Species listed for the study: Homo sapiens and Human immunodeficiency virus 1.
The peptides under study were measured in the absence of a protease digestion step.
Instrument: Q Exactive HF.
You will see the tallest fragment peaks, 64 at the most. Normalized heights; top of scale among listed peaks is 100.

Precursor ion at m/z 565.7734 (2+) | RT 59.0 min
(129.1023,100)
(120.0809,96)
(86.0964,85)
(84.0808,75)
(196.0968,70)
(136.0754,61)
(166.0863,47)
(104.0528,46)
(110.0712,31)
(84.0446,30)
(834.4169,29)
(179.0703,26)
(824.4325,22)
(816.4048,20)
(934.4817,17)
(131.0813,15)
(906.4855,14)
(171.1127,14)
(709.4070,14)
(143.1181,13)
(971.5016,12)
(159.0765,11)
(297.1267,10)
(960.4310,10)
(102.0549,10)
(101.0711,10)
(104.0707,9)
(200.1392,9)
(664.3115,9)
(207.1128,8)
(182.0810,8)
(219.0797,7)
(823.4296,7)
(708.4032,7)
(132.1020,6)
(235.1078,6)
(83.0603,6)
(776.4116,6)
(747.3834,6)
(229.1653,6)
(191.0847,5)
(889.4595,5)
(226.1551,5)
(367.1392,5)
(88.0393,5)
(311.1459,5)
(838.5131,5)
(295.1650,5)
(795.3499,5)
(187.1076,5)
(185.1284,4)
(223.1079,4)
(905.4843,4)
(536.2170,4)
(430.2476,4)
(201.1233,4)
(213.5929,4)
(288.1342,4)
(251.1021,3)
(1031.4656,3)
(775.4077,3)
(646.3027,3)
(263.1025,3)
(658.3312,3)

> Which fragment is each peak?
166.0863 y(1) | 297.1267 y(2) | 960.4310 y(8) | 1031.4656 y(9) | 171.1127 b(2) | 430.2476 b(4) | 747.3834 b(7) | 834.4169 b(8) | 816.4048 b(8)-H2O | 143.1181 a(2) | 84.0808 K-NH3 immonium | 104.0528 M immonium | 120.0809 F immonium | 136.0754 Y immonium

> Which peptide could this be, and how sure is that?
VAKMGPYSMF
Conf.: very strong